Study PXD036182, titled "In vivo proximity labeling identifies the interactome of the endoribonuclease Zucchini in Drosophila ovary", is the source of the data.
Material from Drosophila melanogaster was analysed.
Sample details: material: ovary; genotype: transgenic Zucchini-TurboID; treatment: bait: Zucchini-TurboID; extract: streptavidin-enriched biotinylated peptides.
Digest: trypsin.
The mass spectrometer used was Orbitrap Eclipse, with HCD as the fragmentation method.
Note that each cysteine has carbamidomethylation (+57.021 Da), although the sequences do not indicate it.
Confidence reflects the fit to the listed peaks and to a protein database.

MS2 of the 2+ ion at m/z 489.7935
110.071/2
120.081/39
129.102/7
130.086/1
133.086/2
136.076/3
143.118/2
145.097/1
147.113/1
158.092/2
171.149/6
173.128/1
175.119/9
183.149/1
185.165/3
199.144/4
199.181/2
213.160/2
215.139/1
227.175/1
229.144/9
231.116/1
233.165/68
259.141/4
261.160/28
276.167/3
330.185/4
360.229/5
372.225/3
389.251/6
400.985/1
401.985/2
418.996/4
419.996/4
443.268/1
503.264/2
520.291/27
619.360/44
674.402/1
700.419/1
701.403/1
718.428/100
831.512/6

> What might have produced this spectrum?
FIVVMLTR
P(correct): 99%

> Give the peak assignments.
175.119,y1
276.167,y2
389.251,y3
520.291,y4
619.360,y5
718.428,y6
831.512,y7
261.160,b2
360.229,b3
158.092,y1-17
259.141,y2-17
372.225,y3-17
503.264,y4-17
700.419,y6-18
701.403,y6-17
233.165,a2
171.149,internal VV-28
185.165,internal IV-28
199.144,internal VV
213.160,internal IV
215.139,internal LT
231.116,internal VM
330.185,internal VVM
443.268,internal IVVM
120.081,imm(F)

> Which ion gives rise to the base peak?
That's y6 at m/z 718.428, in other words the last 6 residues (VVMLTR), charge 1+.